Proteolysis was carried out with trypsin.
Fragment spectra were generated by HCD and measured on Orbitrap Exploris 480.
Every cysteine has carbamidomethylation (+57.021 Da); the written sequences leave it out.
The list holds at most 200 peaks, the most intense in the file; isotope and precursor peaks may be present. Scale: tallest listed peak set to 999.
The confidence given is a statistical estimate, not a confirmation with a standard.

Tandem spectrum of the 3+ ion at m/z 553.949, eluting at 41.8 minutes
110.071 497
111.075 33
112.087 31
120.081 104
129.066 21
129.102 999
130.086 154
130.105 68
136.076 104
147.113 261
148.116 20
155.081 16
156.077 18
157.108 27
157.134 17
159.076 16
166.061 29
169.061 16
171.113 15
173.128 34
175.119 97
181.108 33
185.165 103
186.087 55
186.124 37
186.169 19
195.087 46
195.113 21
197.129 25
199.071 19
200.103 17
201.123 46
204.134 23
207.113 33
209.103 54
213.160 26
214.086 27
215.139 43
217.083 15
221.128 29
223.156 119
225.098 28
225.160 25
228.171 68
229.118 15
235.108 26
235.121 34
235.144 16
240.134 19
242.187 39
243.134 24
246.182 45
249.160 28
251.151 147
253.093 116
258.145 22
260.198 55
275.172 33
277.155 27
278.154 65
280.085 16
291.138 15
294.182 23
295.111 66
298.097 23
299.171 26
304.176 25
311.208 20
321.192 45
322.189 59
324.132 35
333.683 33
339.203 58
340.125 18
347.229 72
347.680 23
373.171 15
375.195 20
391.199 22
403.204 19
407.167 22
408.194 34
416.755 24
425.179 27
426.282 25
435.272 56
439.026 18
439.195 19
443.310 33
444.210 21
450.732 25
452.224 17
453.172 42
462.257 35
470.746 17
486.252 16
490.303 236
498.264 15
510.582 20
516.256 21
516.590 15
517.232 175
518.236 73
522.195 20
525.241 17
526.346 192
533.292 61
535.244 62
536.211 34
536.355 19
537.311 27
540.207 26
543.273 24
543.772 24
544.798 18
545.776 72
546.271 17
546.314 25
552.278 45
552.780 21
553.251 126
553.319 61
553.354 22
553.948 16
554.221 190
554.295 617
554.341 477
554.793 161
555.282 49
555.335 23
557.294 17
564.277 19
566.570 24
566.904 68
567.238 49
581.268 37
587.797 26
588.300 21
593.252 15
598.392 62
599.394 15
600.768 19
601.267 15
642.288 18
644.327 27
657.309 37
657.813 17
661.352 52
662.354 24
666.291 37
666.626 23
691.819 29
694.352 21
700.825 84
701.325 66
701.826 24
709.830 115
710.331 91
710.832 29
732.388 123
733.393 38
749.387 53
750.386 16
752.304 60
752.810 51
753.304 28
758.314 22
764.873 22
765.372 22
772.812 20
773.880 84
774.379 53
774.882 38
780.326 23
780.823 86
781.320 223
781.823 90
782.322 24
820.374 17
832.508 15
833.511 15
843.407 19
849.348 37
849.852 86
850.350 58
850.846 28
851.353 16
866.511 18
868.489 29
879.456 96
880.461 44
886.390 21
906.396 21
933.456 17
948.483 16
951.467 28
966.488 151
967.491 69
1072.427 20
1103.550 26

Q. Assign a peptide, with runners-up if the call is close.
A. LKEDAHSFAQADTVK
ID confidence: confident, 99%

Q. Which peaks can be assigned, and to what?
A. y1-H2O at 129.10 | imm H at 110.07 | y1 at 147.11 | y1-NH3 at 130.09 | y9 at 966.49 | y7 at 732.39 | y13^2+ at 709.83 | imm F at 120.08 | y8 at 879.46 | y13^2+ M+1 at 710.33 | y13-H2O^2+ at 700.83 | y14^2+ at 773.88 | y3 at 347.23 | y9 M+1 at 967.49 | y1-H2O M+1 at 130.11 | y2-H2O at 228.17 | y13-H2O^2+ M+1 at 701.33 | y5 at 533.29 | y14^2+ M+1 at 774.38 | y6 at 661.35 | y10^2+ at 552.28 | y2 at 246.18 | y8 M+1 at 880.46 | EDAH internal at 453.17 | b2 at 242.19 | y14^2+ M+2 at 774.88 | y7 M+1 at 733.39 | b12^2+ at 657.31 | y4 at 462.26 | DAH internal at 324.13 | b4-NH3^2+ at 235.12 | imm H M+1 at 111.08 | y13^2+ M+2 at 710.83 | y6-NH3 at 644.33 | y10 at 1103.55 | y11^2+ at 587.80 | b2-NH3 at 225.16 | y13-H2O^2+ M+2 at 701.83 | y10-H2O^2+ M+1 at 543.77 | y10-H2O^2+ at 543.27 | y6 M+1 at 662.35 | b6^2+ at 347.68 | y14-H2O^2+ M+1 at 765.37 | b7^2+ at 391.20 | y14-H2O^2+ at 764.87 | y5-H2O^2+ at 258.15 | y11^2+ M+1 at 588.30 | y14^3+ at 516.26 | b6 at 694.35 | KEDA internal at 444.21 | y10^2+ M+1 at 552.78 | y1 M+1 at 148.12 | b10^2+ at 564.28 | b12^2+ M+1 at 657.81 | b5 at 557.29 | precursor^3+ at 553.95 | b4 at 486.25 | y9-H2O at 948.48 | KED internal at 373.17 | y14^3+ M+1 at 516.59